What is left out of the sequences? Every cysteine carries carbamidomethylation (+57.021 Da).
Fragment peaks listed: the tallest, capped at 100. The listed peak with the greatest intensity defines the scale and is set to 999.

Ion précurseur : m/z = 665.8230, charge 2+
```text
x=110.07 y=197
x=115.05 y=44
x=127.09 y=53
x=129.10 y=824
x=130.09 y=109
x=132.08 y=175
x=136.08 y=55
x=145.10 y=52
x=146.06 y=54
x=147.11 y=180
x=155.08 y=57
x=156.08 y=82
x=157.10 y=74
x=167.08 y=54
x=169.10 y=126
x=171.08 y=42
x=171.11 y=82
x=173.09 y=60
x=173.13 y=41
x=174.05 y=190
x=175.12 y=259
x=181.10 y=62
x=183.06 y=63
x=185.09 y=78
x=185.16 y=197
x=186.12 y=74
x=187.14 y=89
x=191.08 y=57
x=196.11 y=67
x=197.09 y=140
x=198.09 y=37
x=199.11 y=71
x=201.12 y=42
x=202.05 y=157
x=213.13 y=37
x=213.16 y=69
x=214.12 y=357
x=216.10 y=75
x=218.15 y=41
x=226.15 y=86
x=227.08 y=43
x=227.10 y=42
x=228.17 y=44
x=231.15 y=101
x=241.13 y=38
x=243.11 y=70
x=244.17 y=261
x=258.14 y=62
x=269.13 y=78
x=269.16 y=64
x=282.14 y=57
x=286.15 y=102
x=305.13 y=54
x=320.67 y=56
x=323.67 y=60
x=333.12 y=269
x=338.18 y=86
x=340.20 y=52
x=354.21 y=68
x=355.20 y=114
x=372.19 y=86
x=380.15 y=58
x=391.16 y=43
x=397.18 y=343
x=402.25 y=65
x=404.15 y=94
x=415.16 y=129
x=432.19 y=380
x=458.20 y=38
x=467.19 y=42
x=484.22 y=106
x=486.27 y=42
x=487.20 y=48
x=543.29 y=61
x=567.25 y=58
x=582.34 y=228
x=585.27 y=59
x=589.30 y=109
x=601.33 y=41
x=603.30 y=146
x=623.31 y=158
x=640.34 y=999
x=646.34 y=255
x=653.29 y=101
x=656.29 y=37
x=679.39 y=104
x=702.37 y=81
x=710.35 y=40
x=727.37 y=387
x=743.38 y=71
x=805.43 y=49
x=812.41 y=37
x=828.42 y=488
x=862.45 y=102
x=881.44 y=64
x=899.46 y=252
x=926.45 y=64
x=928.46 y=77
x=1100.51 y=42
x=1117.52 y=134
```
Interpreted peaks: 147.11 y1 +K; 244.17 y2 +P; 486.27 y4 +NQ; 543.29 y5 +G; 640.34 y6 +P; 320.67 y6++; 727.37 y7 +S; 828.42 y8 +T; 899.46 y9 +A; 1117.52 y10 +W[+31.9898]; 214.12 b2 +VN; 432.19 b3 +W[+31.9898]; 129.10 y1-H2O; 130.09 y1-NH3; 226.15 y2-H2O; 354.21 y3-H2O; 355.20 y3-NH3; 623.31 y6-NH3; 710.35 y7-NH3; 1100.51 y10-NH3; 196.11 b2-H2O; 197.09 b2-NH3; 415.16 b3-NH3; 186.12 a2; 391.16 internal-W[+31.9898]AT; 397.18 internal-PGNQ
Possible peptides:
  VNW[+31.9898]ATSPGNQPK: good, 90%
Elemental formula: C57H87N17O20
Calculated mass: 1329.6313 Da
Bonds covered: 9 of 11
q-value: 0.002
Precursor neutral mass: 1329.631 Da
Stretches of unproven order: V1-N2, N9-Q10

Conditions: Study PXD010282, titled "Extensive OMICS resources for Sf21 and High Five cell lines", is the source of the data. The study covers Spodoptera frugiperda and Trichoplusia ni. Recorded for this sample: strain: Sf21; material: cells; extract: tryptic peptides, high pH reversed-phase prefractionated; method: MaxQuant Andromeda peak list, HCD FTMS. Peptides were generated by digestion with trypsin. Fragment peaks have been charge-reduced to 1+ wherever their charge could be determined.